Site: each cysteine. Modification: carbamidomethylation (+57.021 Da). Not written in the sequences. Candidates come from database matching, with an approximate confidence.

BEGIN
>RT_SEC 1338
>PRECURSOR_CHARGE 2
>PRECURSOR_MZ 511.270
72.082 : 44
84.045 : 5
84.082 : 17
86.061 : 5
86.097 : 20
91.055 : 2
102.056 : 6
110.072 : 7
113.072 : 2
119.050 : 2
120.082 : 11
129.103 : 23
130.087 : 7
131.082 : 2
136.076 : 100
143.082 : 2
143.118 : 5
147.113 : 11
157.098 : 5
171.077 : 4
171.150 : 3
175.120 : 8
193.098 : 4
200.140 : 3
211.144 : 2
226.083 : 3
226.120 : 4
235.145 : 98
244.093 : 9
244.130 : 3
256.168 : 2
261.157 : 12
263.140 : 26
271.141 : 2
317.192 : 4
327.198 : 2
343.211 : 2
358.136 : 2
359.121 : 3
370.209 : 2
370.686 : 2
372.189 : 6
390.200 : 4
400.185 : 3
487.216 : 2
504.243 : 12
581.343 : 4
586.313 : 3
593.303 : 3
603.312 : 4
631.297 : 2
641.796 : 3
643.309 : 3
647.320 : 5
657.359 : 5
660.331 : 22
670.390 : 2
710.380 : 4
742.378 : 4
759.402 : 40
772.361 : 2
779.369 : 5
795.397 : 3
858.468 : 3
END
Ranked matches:
1. YVVGVNENK, very high
Modifications: none | Calculated mass: 1020.5240 Da | Intensity explained: 78% | Backbone bonds with an ion: 8 of 8 | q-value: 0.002 | Protein match: Glyceraldehyde-3-phosphate dehydrogenase (FUG_LOCUS356247, A0A2H3FL45) | Species: Gibberella zeae | Measured neutral mass: 1020.525 Da | Specificity: one end was not made by the enzyme | Residues whose order the peaks leave open: none
Matched peaks:
ion	m/z
V immonium	72.08
E-H2O immonium	84.05
K-NH3 immonium	84.08
E immonium	102.06
y1-H2O	129.10
y1-NH3	130.09
Y immonium	136.08
y1	147.11
internal-VG	157.10
internal-NE-H2O	226.08
a2	235.15
internal-NE	244.09
y2-NH3	244.13
internal-VVG	256.17
y2	261.16
b2	263.14
internal-GVN	271.14
internal-NEN	358.14
internal-VGVN	370.21
y3-H2O	372.19
y3	390.20
internal-GVNE	400.19
y4-NH3	487.22
y4	504.24
y5	603.31
y6-NH3	643.31
y6	660.33
y7-NH3	742.38
y7	759.40
y8	858.47

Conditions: Organism(s): Fusarium graminearum. Enzymatic digestion was performed using trypsin. Instrument of acquisition: Q Exactive.